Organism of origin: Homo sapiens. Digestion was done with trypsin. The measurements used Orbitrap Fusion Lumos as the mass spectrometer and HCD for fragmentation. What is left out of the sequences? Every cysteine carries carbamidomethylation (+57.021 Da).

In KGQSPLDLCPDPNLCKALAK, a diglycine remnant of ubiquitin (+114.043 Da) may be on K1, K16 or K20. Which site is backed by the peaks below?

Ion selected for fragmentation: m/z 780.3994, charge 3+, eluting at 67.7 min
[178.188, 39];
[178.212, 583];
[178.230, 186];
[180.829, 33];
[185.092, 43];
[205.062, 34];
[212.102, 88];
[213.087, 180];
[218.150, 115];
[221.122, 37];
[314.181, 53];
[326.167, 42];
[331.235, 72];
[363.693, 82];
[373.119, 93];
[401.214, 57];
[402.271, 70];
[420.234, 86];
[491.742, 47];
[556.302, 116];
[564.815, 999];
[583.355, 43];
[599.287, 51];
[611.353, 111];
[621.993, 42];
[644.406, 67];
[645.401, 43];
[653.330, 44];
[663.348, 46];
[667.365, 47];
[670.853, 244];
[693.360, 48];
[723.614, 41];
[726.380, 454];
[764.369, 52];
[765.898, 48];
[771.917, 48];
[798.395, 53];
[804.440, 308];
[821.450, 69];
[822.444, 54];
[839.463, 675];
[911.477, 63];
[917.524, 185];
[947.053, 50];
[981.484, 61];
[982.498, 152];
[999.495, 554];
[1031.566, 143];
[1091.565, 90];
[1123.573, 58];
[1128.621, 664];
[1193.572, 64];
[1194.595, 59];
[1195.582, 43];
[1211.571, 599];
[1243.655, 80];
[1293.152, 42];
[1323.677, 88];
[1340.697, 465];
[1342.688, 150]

K16 fits y2 at 218.150, y3 at 331.235 and y4 at 402.271; the alternative, K20, fails to. For y9²⁺ at 564.815, b8 at 839.463 and y9 at 1128.621, K16 gives a match and placement on K1 gives none. The modification is on K16: KGQSPLDLCPDPNLCK(gg)ALAK.

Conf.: firm
Fragment matches: 185.092 -> SP internal, 212.102 -> PN internal, 213.087 -> PD internal, 218.150 -> y2, 314.181 -> b3, 331.235 -> y3, 363.693 -> b7²⁺, 373.119 -> CPD internal, 401.214 -> b4, 402.271 -> y4, 420.234 -> b8²⁺, 491.742 -> b9-NH3²⁺, 556.302 -> y9-NH3²⁺, 564.815 -> y9²⁺, 583.355 -> a6, 599.287 -> PLDLC internal, 611.353 -> b6, 644.406 -> y5, 670.853 -> y11²⁺, 726.380 -> b7, 798.395 -> PNLCK(gg)A internal, 804.440 -> y6, 821.450 -> b8-H2O, 822.444 -> b8-NH3, 839.463 -> b8, 917.524 -> y7, 981.484 -> b9-H2O, 999.495 -> b9, 1031.566 -> y8, 1128.621 -> y9, 1193.572 -> b11-H2O, 1211.571 -> b11, 1243.655 -> y10, 1323.677 -> y11-NH3, 1340.697 -> y11